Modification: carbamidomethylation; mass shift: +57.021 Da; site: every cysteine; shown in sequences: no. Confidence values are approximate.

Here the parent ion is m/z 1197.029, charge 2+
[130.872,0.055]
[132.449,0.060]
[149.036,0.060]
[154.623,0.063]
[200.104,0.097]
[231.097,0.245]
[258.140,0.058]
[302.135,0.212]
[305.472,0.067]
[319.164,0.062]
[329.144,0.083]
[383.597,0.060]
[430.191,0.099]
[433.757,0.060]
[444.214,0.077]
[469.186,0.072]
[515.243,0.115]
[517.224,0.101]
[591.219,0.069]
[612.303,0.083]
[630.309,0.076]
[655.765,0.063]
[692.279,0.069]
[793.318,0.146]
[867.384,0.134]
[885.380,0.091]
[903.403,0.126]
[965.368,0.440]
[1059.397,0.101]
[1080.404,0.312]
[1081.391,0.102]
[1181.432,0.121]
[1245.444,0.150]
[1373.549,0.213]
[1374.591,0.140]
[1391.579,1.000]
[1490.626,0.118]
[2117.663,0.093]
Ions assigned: 200.104 (int(AQ)), 231.097 (b2+), 302.135 (b3+), 329.144 (int(EAQ)), 430.191 (b4+), 517.224 (b5+), 591.219 (y11++), 612.303 (b6-H2O+), 630.309 (b6+), 692.279 (y6+), 793.318 (y7+), 903.403 (b9+), 965.368 (y9+), 1080.404 (y10+), 1181.432 (y11+), 1391.579 (y13+)
Candidate sequences:
#1 TEAQSLDSAVPLTN(deam)GDTEDDADK (confidence 99%)
Mods: deamidation on N14
Molecular formula: C96H153N25O46
Matched intensity: 62%
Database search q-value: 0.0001
Protein: Ankyrin repeat domain-containing protein 10 (ANKRD10, Q9NXR5)
Protein's organism: Homo sapiens

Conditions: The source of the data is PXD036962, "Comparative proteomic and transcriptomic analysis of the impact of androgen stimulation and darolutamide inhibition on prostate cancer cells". Taxonomy: Homo sapiens. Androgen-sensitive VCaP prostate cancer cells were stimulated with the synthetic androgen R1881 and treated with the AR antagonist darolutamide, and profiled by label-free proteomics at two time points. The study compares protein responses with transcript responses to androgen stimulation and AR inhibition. Experimental condition: strain: VCaP; material: prostate cancer cell line. The enzyme used for digestion was trypsin. The instrument in this experiment was Q Exactive Plus; ions were fragmented by HCD.